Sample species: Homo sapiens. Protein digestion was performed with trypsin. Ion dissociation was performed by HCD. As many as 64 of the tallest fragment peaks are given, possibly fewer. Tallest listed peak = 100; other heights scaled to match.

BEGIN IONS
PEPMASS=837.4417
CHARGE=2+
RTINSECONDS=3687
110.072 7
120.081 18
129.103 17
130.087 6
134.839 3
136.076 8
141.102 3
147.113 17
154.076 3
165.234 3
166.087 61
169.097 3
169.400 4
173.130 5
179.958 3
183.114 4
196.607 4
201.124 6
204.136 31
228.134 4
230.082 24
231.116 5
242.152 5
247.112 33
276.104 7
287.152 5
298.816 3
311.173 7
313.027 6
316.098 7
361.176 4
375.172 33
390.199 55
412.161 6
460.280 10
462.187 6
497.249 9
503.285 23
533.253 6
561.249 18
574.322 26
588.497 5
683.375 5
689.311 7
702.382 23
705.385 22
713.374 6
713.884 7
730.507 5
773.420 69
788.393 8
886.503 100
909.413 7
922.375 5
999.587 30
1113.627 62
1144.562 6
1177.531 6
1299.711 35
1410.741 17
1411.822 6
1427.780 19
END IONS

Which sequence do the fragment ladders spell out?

The precursor, m/z 837.4417 with charge state 2+, has neutral mass 1672.869 Da.

y ions: C-terminus first, starting mass water plus a proton (19.018):
y1 147.113: +128.095 = K
y2 204.136: +57.023 = G
y(n) 390.199: +186.063 = a gap that may be W, or A + D, or E + G (this step gives no order)
y(n) 503.285: +113.086 = L/I
y(n) 574.322: +71.037 = A
y(n) 702.382: +128.060 = Q
y(n) 773.420: +71.038 = A
y(n) 886.503: +113.083 = L/I
y(n) 999.587: +113.084 = L/I
y(n) 1113.627: +114.040 = N
y(n) 1299.711: +186.084 = W
y(n) 1427.780: +128.069 = Q
Taking the last y ion from MH+ leaves 246.10 = a gap that may be M(+15.99) + V (this step gives no order)

Here is the b series, read from the N-terminus and starting from a proton (1.007):
b2 247.112: +246.105 = a gap that may be M(+15.99) + V (this step gives no order)
b3 375.172: +128.060 = Q
b4 561.249: +186.077 = W

From these steps alone: (246.105 Da)QWNLLAQAL(186.063 Da)GK. I and L are not distinguished.

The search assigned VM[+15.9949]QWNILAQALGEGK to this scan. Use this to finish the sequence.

VM[+15.9949] accounts for the 246.105 gap (calc. 246.104).
GE accounts for the 186.063 gap (calc. 186.064).
Whole peptide: calculated 1672.861 Da, measured 1672.869.

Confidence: 99%
Annotated peaks: 147.113 (y1) | 204.136 (y2) | 390.199 (y4) | 503.285 (y5) | 574.322 (y6) | 702.382 (y7) | 773.420 (y8) | 886.503 (y9) | 999.587 (y10) | 1113.627 (y11) | 1299.711 (y12) | 1427.780 (y13) | 247.112 (b2) | 375.172 (b3) | 561.249 (b4) | 129.103 (y1-H2O) | 130.087 (y1-NH3) | 1410.741 (y13-NH3) | 705.385 (y13-H2O(2+)) | 183.114 (b2-CH4SO) | 311.173 (b3-CH4SO) | 497.249 (b4-CH4SO) | 533.253 (a4) | 228.134 (int(NI)) | 242.152 (int(ALG)) | 276.104 (int(M[+15.9949]Q))